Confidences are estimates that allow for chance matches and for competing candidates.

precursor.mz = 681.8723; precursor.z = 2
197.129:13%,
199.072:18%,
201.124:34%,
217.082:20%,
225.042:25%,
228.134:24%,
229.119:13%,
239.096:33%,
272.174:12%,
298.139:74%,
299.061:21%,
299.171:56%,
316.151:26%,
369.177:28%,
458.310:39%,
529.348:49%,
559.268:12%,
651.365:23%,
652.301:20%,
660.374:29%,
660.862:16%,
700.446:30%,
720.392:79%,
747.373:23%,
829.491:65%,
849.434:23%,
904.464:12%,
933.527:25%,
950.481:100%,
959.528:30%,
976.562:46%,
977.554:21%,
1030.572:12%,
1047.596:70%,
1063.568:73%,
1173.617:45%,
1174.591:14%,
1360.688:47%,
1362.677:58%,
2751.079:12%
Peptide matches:
1. ESVAFEK[+43.0058]AGILR (0.90)
Chemical formula: C60H99N17O19
Calculated monoisotopic mass: 1361.7303 Da
Precursor error: -0.2 ppm
Bonds covered: 7 of 11
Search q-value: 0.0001
Annotation: 199.07 (b2-H2O), 217.08 (b2), 298.14 (b3-H2O), 316.15 (b3), 369.18 (b4-H2O), 458.31 (y4), 529.35 (y5), 700.45 (y6), 829.49 (y7), 959.53 (y8-NH3), 976.56 (y8), 1030.57 (y9-NH3), 1047.60 (y9)

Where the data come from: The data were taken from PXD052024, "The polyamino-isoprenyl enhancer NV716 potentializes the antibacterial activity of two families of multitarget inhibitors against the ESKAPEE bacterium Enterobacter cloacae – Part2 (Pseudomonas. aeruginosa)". Taxon: Pseudomonas aeruginosa BWHPSA046. Sample details: strain: PAO1; material: total cell lysate; extract: streptavidin enrichment of desthiobiotin-clicked proteins. Digest: trypsin. Acquisition instrument: Q Exactive Plus. Processing: isotope clusters collapsed and converted to charge 1; other peaks left as measured.